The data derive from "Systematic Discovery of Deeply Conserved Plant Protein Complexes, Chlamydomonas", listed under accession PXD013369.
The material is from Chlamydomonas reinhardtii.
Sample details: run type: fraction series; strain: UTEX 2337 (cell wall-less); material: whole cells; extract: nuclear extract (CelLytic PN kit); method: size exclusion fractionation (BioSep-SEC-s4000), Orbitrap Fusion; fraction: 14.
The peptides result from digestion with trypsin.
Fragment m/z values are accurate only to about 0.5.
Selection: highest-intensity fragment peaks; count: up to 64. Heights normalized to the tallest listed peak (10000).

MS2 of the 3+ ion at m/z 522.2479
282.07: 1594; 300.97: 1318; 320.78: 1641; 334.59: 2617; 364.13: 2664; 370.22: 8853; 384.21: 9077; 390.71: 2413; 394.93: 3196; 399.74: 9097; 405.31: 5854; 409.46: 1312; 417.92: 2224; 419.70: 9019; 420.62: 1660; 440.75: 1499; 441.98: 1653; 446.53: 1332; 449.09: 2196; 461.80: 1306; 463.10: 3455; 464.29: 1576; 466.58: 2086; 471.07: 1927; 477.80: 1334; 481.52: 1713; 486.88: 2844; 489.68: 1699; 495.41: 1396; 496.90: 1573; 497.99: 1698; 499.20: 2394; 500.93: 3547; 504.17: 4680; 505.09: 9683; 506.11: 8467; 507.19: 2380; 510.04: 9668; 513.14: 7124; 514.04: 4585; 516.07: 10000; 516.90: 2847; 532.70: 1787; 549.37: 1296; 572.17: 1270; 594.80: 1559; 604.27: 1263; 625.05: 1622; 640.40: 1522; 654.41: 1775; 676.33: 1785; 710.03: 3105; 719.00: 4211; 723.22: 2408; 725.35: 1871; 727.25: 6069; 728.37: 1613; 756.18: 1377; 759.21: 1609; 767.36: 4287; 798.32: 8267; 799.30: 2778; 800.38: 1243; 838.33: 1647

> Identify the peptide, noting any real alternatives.
IGRDEPVASM[+15.9949]DSSGK
Posterior probability: 98%
Also possible: nothing close

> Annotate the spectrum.
b6(2+) = 334.59, y7(2+) = 364.13, b7(2+) = 384.21, y8(2+) = 399.74, b8(2+) = 419.70, y9(2+) = 449.09, b9(2+) = 463.10, y10(2+) = 497.99, y6 or a6 = 640.40, b14(2+) = 710.03, y7 = 727.25, y7 isotope = 728.37, b7 = 767.36, y8 = 798.32, y8 isotope = 799.30, b8 = 838.33

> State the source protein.
Coatomer subunit beta' (CHLRE_02g118500v5, A8JGS8), residues 299 to 313.

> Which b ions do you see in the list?
b6, b7, b8, b9 and b14.